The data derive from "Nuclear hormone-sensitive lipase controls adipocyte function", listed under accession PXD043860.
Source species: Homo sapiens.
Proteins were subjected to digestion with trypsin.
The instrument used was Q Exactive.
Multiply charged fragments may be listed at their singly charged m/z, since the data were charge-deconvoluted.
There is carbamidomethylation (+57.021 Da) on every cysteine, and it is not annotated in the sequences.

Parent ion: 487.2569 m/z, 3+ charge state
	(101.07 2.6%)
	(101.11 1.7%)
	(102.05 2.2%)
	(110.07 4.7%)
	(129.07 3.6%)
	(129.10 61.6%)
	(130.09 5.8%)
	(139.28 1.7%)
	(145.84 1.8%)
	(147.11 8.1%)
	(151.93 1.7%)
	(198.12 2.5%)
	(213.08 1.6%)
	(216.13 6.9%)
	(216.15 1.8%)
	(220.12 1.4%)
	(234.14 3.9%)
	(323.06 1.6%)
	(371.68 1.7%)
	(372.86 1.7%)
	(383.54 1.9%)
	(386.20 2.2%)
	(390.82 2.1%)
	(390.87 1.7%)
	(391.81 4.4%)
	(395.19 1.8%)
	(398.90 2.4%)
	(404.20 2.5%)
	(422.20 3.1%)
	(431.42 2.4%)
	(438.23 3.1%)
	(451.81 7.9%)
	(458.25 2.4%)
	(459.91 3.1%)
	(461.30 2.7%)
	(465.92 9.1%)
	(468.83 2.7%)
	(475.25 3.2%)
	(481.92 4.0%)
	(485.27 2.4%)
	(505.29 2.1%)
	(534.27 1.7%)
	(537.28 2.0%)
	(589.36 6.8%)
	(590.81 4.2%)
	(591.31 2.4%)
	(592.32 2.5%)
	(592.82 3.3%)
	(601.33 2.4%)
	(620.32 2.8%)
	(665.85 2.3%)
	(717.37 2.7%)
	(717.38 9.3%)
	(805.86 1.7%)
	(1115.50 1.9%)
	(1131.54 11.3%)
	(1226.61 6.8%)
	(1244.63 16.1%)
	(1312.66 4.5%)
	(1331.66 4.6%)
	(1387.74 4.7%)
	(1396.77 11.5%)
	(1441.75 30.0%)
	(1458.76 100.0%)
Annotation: 101.11: imm. K, 102.05: imm. E, 110.07: imm. H, 129.10: y1-18, 130.09: y1-17, 147.11: y1, 198.12: b2-18, 216.13: b2, 234.14: y2, 371.68: b6^2, 458.25: y12^3, 461.30: y4, 465.92: parent-64^3, 1131.54: y10, 1226.61: b11, 1244.63: y11
Peptide: SKLHEM(+15.99)EGAVKSK (confidence 0.99)
Molecular formula: C61H106N18O21S | Theoretical neutral mass: 1458.7501 Da | Error: -0.8 ppm | Backbone bonds with an ion: 7 of 12 | From protein: Myosin-11 (MYH11, P35749) | Residues: 1799-1811 | Protein's organism: Homo sapiens | Observed mass: 1458.749 Da | Residues the ladder does not order: H4-M6, E7-A9, V10-K11